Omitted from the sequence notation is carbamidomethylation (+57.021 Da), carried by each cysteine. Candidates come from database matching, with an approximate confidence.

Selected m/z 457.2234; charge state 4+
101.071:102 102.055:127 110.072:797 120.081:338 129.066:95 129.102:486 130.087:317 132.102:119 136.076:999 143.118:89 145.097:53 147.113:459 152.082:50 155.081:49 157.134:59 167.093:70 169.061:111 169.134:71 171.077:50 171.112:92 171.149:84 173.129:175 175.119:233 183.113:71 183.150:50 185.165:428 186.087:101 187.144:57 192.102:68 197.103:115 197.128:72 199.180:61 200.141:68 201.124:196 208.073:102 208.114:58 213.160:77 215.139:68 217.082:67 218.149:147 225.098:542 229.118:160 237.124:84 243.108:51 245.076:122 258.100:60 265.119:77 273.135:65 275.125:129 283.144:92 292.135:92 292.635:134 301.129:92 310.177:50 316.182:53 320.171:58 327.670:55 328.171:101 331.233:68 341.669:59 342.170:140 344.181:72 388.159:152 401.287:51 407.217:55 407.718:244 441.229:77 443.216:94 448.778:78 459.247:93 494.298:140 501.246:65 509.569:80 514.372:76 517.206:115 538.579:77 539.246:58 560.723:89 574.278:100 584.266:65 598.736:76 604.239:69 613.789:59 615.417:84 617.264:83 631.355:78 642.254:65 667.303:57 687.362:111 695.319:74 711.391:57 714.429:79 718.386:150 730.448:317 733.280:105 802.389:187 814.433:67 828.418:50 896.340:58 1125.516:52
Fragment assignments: 147.11 y1, 218.15 y2, 331.23 y3, 494.30 y4, 631.36 y5, 316.18 y5++, 718.39 y6, 441.23 y7++, 1125.52 y9, 613.79 y10++, 695.32 y11++, 509.57 y12+++, 538.58 y13+++, 213.16 b2, 129.10 y1-H2O, 130.09 y1-NH3, 200.14 y2-H2O, 201.12 y2-NH3, 185.17 a2, 388.16 internal SHY, 501.25 internal ISHY, 517.21 internal HYTD, 102.06 immonium E, 110.07 immonium H, 136.08 immonium Y
Putative IDs: {"VISHYTDEYSHYLAK": "99%"}
Backbone bonds with an ion: 12 of 14
From protein: Multifunctional protein URA2 (URA2, P07259)
Termini: one end was not made by the enzyme

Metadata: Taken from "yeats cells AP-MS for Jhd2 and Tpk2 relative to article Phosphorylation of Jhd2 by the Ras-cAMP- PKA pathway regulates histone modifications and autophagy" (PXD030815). The sample under study is from Saccharomyces cerevisiae. Conditions of this sample: material: affinity-purified protein complexes from cell lysate; medium: YPD rich medium; time: grown to OD600 1.0; extract: anti-FLAG or IgG bead affinity purification, on-bead trypsin digest. Digest: trypsin. The instrument was Q Exactive HF, and the fragmentation method was HCD.